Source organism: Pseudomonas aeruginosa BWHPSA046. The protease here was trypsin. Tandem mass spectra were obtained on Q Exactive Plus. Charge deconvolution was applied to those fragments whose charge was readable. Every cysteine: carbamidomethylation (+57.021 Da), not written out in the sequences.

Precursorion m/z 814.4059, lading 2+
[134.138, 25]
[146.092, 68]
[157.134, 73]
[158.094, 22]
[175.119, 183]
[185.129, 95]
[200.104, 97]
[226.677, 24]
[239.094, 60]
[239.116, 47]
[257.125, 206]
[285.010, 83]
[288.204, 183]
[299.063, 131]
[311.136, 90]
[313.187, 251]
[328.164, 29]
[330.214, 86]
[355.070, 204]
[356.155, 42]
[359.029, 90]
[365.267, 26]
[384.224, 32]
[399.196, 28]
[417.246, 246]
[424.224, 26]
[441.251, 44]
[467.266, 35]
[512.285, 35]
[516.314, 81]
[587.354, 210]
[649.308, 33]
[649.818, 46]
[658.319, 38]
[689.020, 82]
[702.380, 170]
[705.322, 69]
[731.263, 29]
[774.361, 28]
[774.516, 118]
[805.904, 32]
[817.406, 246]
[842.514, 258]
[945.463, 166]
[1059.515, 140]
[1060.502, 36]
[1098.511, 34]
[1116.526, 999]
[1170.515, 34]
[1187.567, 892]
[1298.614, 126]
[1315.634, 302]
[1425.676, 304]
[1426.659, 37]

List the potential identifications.
LAQQAGNQDDAVEIR
Probability: 99%

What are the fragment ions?
a2 157.134, y1-NH3 158.094, y1 175.119, b2 185.129, internal AQ 200.104, internal QQ 257.125, y2 288.204, b3 313.187, internal AQQ 328.164, internal AQQA 399.196, y3 417.246, b4-NH3 424.224, b4 441.251, b5 512.285, y4 516.314, y5 587.354, y12-H2O²⁺ 649.308, y12²⁺ 658.319, y6 702.380, prec-NH3²⁺ 805.904, y7 817.406, y8 945.463, y9 1059.515, y10-H2O 1098.511, y10 1116.526, y11 1187.567, y12-NH3 1298.614, y12 1315.634, y13-H2O 1425.676, y13-NH3 1426.659

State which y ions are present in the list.
y1, y2, y3, y4, y5, y6, y7, y8, y9, y10, y11 and y12.